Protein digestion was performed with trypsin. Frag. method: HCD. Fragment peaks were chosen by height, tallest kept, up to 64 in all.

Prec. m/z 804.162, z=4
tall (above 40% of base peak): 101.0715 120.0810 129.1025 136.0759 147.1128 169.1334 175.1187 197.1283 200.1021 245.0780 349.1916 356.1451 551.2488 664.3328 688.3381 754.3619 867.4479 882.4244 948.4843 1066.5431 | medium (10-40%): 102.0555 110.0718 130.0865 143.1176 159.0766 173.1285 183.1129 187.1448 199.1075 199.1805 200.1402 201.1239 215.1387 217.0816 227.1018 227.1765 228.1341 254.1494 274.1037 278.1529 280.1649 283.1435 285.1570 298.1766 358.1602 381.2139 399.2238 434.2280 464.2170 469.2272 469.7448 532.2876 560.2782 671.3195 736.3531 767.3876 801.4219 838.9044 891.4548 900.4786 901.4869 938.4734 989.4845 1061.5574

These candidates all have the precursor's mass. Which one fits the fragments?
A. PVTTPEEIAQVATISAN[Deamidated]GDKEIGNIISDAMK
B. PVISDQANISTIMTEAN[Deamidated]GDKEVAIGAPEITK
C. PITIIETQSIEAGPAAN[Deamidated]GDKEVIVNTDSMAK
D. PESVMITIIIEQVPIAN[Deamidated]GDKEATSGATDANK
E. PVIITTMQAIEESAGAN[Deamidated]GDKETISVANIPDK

Best fit: A
The matched b and y ions number 19 for A, 2 for B, 4 for C, 2 for D and 2 for E.

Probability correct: 99%
Labelled peaks: {"101.0715": "imm(Q)", "102.0555": "imm(E)", "129.1025": "y1-18", "130.0865": "y1-17", "147.1128": "y1", "159.0766": "int SA", "169.1334": "a2", "173.1285": "int VT-28", "183.1129": "int VT-18", "187.1448": "int TI-28", "197.1283": "b2", "199.1075": "int TP", "199.1805": "int II-28", "200.1021": "int AQ", "200.1402": "int QV-28", "201.1239": "int VT", "215.1387": "int TI", "227.1018": "int PE", "227.1765": "int II", "228.1341": "int QV", "274.1037": "int SAN[Deamidated]", "278.1529": "y2", "280.1649": "b3-18", "285.1570": "int IGN", "298.1766": "b3", "349.1916": "y3", "356.1451": "int PEE", "381.2139": "b4-18", "399.2238": "b4", "464.2170": "y4", "469.2272": "int PEEI", "551.2488": "y5", "664.3328": "y6", "736.3531": "b7-18", "754.3619": "b7", "838.9044": "y16(2+)", "867.4479": "b8", "882.4244": "y17(2+)", "891.4548": "y8", "938.4734": "b9", "948.4843": "y9", "989.4845": "y19(2+)", "1061.5574": "y10", "1066.5431": "b10"}